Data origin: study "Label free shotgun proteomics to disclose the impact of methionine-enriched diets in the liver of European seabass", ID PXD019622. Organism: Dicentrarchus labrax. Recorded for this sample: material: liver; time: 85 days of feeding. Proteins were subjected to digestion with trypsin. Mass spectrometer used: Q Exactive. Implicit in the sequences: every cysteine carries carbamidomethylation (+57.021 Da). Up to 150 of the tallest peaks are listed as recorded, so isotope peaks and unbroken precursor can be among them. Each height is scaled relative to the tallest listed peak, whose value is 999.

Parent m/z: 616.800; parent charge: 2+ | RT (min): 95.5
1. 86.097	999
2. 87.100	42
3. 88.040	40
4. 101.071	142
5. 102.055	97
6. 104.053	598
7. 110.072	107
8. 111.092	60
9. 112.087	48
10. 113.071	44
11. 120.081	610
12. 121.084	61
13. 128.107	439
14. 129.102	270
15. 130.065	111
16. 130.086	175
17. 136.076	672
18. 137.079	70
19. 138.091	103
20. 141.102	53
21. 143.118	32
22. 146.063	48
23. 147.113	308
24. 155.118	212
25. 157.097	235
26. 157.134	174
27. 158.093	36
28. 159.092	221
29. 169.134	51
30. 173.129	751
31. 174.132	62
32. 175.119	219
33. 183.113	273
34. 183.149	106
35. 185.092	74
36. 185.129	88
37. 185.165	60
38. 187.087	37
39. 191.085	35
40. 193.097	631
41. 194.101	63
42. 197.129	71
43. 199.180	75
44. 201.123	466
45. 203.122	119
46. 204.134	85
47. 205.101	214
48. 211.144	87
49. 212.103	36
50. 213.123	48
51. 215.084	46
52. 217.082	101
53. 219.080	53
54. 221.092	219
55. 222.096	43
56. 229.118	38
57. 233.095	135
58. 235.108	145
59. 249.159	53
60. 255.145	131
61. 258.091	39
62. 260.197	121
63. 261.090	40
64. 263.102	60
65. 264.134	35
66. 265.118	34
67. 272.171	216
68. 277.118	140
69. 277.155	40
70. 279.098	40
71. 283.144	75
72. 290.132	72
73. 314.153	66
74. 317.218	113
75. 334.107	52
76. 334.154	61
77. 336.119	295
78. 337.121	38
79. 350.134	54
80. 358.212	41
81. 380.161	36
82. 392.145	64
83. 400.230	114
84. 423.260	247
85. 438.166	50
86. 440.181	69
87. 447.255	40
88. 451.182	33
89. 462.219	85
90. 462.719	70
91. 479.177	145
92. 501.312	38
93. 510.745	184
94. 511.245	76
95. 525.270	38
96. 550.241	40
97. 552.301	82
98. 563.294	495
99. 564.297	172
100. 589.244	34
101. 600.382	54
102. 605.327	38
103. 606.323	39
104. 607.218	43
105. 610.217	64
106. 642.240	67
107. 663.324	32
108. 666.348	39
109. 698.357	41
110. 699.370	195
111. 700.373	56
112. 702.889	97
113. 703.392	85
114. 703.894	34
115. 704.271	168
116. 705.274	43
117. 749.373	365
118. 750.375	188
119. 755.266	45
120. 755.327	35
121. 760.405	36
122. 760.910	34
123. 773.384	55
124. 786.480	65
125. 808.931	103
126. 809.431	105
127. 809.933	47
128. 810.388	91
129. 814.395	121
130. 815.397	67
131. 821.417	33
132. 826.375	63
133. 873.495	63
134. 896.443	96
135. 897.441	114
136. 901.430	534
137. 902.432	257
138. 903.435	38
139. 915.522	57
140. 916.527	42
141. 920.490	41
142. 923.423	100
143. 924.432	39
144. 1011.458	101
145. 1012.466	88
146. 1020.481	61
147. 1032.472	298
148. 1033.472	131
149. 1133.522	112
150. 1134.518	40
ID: VTMSDFEYLK
Confidence: 0.99
Competing matches: -
Molecular formula: C56H85N11O18S | Calculated monoisotopic mass: 1231.5795 Da | Bond coverage: 9 of 9 | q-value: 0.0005 | Precursor neutral mass: 1231.585 Da | Residues whose order the peaks leave open: none
Annotation: {"86.097": "L/I immonium", "87.100": "L/I immonium iso1", "88.040": "D immonium", "102.055": "E immonium", "104.053": "M immonium", "120.081": "F immonium", "121.084": "F immonium iso1", "129.102": "y1-H2O+", "130.086": "y1-NH3+", "136.076": "Y immonium", "137.079": "Y immonium iso1", "147.113": "y1+", "173.129": "a2+", "174.132": "a2+ iso1", "183.113": "b2-H2O+", "191.085": "internal-MS-CO", "201.123": "b2+", "205.101": "internal-TM-CO", "215.084": "internal-TM-H2O", "219.080": "internal-MS", "233.095": "internal-TM", "235.108": "internal-DF-CO", "249.159": "internal-YL-CO", "260.197": "y2+", "263.102": "internal-DF", "277.118": "internal-FE", "277.155": "internal-YL", "314.153": "b3-H2O+", "334.107": "internal-MSD", "350.134": "internal-SDF", "392.145": "internal-DFE", "423.260": "y3+", "440.181": "internal-FEY", "479.177": "internal-SDFE", "552.301": "y4+", "699.370": "y5+", "700.373": "y5+ iso1", "814.395": "y6+", "815.397": "y6+ iso1", "901.430": "y7+", "902.432": "y7+ iso1", "903.435": "y7+ iso2", "1032.472": "y8+", "1033.472": "y8+ iso1", "1133.522": "y9+", "1134.518": "y9+ iso1"}